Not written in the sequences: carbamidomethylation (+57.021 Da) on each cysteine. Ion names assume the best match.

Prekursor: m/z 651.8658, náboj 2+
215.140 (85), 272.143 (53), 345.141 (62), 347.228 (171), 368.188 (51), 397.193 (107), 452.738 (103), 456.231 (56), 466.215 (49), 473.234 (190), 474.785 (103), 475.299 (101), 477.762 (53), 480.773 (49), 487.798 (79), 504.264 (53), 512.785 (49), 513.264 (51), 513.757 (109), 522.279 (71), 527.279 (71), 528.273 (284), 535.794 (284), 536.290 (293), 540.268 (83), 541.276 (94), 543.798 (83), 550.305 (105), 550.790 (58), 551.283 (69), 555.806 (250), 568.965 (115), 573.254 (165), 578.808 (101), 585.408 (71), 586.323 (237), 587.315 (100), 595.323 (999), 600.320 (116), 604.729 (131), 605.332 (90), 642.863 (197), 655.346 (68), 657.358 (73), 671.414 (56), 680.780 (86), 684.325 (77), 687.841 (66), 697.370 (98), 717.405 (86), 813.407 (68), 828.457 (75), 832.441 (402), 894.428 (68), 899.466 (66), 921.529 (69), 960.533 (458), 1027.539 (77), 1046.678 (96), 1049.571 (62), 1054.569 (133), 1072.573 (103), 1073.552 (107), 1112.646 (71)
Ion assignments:
y3	347.228
y6	717.405
y7	832.441
y8	960.533
y8(2+)	480.773
y10(2+)	595.323
b2	215.140
b5	586.323
b7	828.457
b9(2+)	522.279
b10(2+)	578.808
y5-17	587.315
y9-18(2+)	535.794
y9-17(2+)	536.290
b9-18(2+)	513.264
b9-17(2+)	513.757
parent-18(2+)	642.863
int EQS	345.141
int TQKD	473.234
Peptide matches:
- ITQKDIEQSIK | 99%
Modified residues: none; Theoretical neutral mass: 1301.7191 Da; Explained intensity: 50%; Bond coverage: 9 of 10; Order not shown by the fragments: I6-E7

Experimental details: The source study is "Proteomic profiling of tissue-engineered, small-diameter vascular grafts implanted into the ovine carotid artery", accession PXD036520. Organism: Ovis aries. The protease here was trypsin. The instrument was timsTOF Pro.